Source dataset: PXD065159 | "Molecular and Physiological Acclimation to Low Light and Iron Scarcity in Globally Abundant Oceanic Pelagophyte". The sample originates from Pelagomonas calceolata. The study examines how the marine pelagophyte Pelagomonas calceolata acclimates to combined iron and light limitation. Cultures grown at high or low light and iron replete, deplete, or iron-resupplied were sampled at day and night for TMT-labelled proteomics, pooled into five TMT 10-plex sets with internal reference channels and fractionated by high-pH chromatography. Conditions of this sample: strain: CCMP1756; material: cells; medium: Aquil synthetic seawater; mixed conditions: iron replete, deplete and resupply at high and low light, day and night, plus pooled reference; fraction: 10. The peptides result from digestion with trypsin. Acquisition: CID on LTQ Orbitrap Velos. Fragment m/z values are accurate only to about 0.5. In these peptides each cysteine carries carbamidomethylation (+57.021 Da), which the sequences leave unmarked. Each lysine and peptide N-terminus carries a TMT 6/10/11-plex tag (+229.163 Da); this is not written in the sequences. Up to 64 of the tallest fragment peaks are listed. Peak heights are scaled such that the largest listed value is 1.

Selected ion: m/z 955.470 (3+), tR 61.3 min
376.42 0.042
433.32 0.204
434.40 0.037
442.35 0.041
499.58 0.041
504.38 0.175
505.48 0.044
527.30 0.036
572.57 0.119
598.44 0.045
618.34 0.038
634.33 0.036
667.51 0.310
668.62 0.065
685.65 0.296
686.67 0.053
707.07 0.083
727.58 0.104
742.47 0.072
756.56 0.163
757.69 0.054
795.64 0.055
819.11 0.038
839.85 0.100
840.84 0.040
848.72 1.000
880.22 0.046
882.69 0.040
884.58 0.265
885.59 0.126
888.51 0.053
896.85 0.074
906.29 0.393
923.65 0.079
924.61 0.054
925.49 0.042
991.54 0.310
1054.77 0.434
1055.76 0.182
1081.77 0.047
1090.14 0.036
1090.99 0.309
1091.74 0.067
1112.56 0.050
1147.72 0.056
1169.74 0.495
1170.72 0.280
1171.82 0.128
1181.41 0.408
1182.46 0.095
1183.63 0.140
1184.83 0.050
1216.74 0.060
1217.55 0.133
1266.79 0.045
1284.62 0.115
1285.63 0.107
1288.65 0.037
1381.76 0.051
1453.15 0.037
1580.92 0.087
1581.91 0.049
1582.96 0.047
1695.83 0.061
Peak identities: 848.72 [y14 2+]; 1169.74 [b9]; 1054.77 [b8]; 1181.41 [b20 2+]; 906.29 [y15 2+]; 667.51 [y4]; 1090.99 [y19 2+]; 685.65 [b4]; 1170.72 [b9 isotope]; 884.58 [b6]; 433.32 [y2]; 1055.76 [b8 isotope]; 504.38 [y3]; 756.56 [b5]; 885.59 [b6 isotope]; 572.57 [b3]; 1284.62 [y10]; 1285.63 [y10 isotope]; 839.85 [y14-H2O 2+ or y14-NH3 2+]; 1580.92 [b13]; 707.07 [y11 2+]; 923.65 [b7-H2O]; 742.47 [y12 2+]; 668.62 [y4 isotope]; 1695.83 [y14]; 1216.74 [b21 2+]; 795.64 [y5]; 757.69 [b5 isotope]; 686.67 [b4 isotope]; 1381.76 [b11]; 1112.56 [y8]; 1581.91 [b13 isotope]; 1081.77 [y19-H2O 2+]; 1266.79 [b10]; 505.48 [y3 isotope]; 376.42 [y1]; 499.58 [y7 2+]; 882.69 [y6]; 434.40 [y2 isotope]
Putative peptide: DNLIAQGLDPDAQGDDDSQYAGK (prob. 99%)
Modifications: only the fixed ones | Elemental formula: C115[13C]8H192N30[15N]2O46 | Calculated mass: 2863.3878 Da | Share of listed intensity explained: 79% | Bonds covered: 18 of 22 | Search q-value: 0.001 | Order not shown by the fragments: D1-L3, G7-L8, G14-D15